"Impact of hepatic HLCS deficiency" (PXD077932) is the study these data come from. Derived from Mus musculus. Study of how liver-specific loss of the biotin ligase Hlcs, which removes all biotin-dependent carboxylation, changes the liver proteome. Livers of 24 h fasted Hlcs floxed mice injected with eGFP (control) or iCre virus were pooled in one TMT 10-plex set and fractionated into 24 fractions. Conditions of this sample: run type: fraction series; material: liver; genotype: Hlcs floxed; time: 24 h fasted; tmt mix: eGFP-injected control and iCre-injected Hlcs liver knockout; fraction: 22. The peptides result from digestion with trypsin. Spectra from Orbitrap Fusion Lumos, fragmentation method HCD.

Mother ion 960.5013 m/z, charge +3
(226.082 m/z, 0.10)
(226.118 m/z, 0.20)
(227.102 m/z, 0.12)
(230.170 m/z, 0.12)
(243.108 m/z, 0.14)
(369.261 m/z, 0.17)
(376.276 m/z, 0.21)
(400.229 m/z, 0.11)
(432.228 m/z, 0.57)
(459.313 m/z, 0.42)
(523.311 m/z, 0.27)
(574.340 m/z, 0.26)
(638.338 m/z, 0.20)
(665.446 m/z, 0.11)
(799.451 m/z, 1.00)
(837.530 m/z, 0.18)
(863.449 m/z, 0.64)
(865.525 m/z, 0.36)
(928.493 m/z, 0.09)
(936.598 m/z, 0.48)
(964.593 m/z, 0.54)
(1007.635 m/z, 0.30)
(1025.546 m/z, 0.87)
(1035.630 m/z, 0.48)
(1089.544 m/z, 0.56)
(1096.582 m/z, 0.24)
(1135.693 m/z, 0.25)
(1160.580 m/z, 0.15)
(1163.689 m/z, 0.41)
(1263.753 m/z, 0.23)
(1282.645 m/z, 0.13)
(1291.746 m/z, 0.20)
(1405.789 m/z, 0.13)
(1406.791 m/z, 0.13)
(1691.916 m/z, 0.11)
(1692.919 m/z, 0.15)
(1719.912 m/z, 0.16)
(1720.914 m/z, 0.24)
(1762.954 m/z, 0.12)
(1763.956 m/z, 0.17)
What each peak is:
376.28: y1
523.31: y2
638.34: y3
863.45: y5
432.23: y5^2
1089.54: y7
1160.58: y8
369.26: b3
865.53: b8
964.59: b9
1035.63: b10
1163.69: b11
1291.75: b12
1405.79: b13
1719.91: b16
459.31: y2-64
574.34: y3-64
799.45: y5-64
400.23: y5-64^2
928.49: y6-64
1025.55: y7-64
1096.58: y8-64
1282.65: y10-64
837.53: a8
936.60: a9
1007.64: a10
1135.69: a11
1263.75: a12
1691.92: a16
226.12: internal PQ
227.10: internal PE
243.11: internal QN
230.17: tag ion
1406.79: b13 13C
1692.92: a16 13C
1720.91: b16 13C
Proposed sequence: VLRPQVTAVAQQNQGEAPEPQDM[Oxidation]K[TMT6plex]
Assignment confidence: 99%
Next best: none
Chemical formula: C119[13C]4H204N35[15N]O41S | Precursor error: +0.4 ppm | Matched intensity: 96% | Bond coverage: 13 of 23 | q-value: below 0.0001